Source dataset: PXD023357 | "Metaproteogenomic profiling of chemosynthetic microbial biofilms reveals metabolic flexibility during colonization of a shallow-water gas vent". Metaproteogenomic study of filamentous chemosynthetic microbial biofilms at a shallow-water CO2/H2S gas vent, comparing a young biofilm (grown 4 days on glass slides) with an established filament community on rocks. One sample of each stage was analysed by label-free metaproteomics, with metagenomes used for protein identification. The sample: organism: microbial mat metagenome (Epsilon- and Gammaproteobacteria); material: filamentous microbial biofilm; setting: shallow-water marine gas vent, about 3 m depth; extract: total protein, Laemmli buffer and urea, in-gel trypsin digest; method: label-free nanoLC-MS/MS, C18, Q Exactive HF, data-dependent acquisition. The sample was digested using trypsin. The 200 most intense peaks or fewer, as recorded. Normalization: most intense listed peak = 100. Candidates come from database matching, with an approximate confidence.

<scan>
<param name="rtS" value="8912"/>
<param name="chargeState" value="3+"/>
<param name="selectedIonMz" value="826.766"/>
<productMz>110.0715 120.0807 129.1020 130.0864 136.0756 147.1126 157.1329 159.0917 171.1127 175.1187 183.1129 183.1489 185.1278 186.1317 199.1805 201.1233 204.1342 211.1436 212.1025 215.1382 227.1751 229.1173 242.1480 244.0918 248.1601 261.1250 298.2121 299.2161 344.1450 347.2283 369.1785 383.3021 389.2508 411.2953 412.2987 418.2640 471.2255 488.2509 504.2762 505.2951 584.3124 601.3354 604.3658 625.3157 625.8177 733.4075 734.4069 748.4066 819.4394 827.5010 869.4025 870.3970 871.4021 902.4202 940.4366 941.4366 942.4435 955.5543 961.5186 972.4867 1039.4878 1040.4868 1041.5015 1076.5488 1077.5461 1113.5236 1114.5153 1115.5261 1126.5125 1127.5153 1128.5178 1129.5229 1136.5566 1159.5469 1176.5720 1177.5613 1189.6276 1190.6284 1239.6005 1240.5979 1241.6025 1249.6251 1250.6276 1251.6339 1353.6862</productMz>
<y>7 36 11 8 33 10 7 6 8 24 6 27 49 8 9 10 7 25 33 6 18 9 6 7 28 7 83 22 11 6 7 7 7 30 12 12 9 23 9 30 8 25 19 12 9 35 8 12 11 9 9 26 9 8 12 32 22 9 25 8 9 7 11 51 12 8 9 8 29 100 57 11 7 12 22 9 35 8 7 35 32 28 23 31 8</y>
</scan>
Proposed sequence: QVIM(ox)IFAGNEGLLDDIEVSAVTK (0.99)
Elemental formula: C109H180N26O37S
Calculated mass: 2477.2723 Da
Explained intensity: 31%
Bonds covered: 15 of 22
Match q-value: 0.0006
Order not fixed by the main ion series: Q1-M4, G8-G11, D15-I16
Assigned peaks: 147.1126 [y1], 248.1601 [y2], 347.2283 [y3], 418.2640 [y4], 505.2951 [y5], 604.3658 [y6], 733.4075 [y7], 961.5186 [y9], 1076.5488 [y10], 1189.6276 [y11], 488.2509 [b4], 601.3354 [b5], 748.4066 [b6], 819.4394 [b7], 1176.5720 [b11], 129.1020 [y1-H2O], 130.0864 [y1-NH3], 201.1233 [y4-NH3^2], 471.2255 [b4-NH3], 584.3124 [b5-NH3], 972.4867 [b9-H2O], 1159.5469 [b11-NH3], 344.1450 [internal LDD], 120.0807 [imm F], 734.4069 [y7 M+1], 1077.5461 [y10 M+1], 1190.6284 [y11 M+1]
Probably co-isolated: ALLLIWASYDDTIR, charge 2, m/z 825.45; its peaks: 175.1187 [y1], 185.1278 [b2], 298.2121 [b3], 389.2508 [y3], 411.2953 [b4], 504.2762 [y4], 869.4025 [y7], 940.4366 [y8], 1126.5125 [y9], 1239.6005 [y10]